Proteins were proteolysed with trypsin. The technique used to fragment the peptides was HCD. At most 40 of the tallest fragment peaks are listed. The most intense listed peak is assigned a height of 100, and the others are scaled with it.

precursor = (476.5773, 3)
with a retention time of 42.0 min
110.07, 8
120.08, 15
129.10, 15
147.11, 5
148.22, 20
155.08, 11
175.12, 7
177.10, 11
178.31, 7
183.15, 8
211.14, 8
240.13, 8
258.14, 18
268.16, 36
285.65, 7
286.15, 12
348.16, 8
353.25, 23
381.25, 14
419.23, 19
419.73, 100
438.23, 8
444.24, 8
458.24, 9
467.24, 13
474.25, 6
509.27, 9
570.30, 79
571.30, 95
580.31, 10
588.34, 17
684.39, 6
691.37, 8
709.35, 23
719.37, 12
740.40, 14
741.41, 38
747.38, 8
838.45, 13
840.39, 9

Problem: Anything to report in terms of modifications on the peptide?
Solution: None.

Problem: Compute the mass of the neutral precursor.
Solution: M = (m/z − 1.00728) × 3 = 1426.710 Da.

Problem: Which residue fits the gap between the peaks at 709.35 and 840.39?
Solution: They sit 131.04 apart, and that matches methionine (M) (residue mass 131.04).

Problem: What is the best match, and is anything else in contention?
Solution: KPDPAAEMLEQAK, 0.99

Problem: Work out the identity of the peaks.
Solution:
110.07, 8 unassigned
120.08, 15 unassigned
129.10, 15 y1-H2O
147.11, 5 y1
148.22, 20 unassigned
155.08, 11 unassigned
175.12, 7 unassigned
177.10, 11 unassigned
178.31, 7 unassigned
183.15, 8 unassigned
211.14, 8 unassigned
240.13, 8 int(PAA)
258.14, 18 unassigned
268.16, 36 unassigned
285.65, 7 unassigned
286.15, 12 y5-NH3^2+
348.16, 8 unassigned
353.25, 23 unassigned
381.25, 14 unassigned
419.23, 19 unassigned
419.73, 100 unassigned
438.23, 8 b4
444.24, 8 unassigned
458.24, 9 unassigned
467.24, 13 unassigned
474.25, 6 unassigned
509.27, 9 b5
570.30, 79 unassigned
571.30, 95 y5-NH3
580.31, 10 b6
588.34, 17 y5
684.39, 6 unassigned
691.37, 8 unassigned
709.35, 23 b7
719.37, 12 y6
740.40, 14 unassigned
741.41, 38 unassigned
747.38, 8 unassigned
838.45, 13 unassigned
840.39, 9 b8
Looks chimeric with: LPGLPPNSR/2 at m/z 475.77, with y1 175.12, b2 211.14, b3 268.16, b4 381.25, y5 570.30, y7 740.40